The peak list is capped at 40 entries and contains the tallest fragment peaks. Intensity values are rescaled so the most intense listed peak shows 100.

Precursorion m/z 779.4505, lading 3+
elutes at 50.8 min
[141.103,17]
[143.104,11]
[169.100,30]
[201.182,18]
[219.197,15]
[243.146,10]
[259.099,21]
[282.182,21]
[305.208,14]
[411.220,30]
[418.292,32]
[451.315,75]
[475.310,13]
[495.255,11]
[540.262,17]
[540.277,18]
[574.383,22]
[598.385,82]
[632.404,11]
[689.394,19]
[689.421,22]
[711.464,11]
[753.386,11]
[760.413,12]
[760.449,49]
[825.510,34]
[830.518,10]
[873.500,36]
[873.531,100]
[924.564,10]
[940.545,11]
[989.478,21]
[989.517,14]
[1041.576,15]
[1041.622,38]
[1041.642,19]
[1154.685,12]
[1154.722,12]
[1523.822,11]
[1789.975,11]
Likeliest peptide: [iTRAQ8plex]-IGVN[Deamidated]AIPAIEEVNIFK[iTRAQ8plex]
Match confidence: near certain, 99%
Modified residues: an iTRAQ 8-plex tag on the N-terminus, deamidation on N4 and an iTRAQ 8-plex tag on K16
Theoretical neutral mass: 2335.3613 Da
Observed mass: 2335.330 Da
Order not fixed by the main ion series: P7-A8
Ion assignments:
873.531,b6+
598.385,y2+
451.315,y1+
760.449,b5+
1041.622,b8+
825.510,y4+
418.292,b1+
411.220,internal PAIE
689.421,b4+
574.383,b3+
282.182,internal AIP
540.262,internal PAIEE
305.208,intact tag
475.310,b2+
1154.722,b9+
711.464,y3+
924.564,y5+

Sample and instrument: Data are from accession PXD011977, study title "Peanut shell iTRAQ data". Origin (species): Arachis hypogaea. Proteins were subjected to digestion with trypsin. Data were collected on TripleTOF 5600.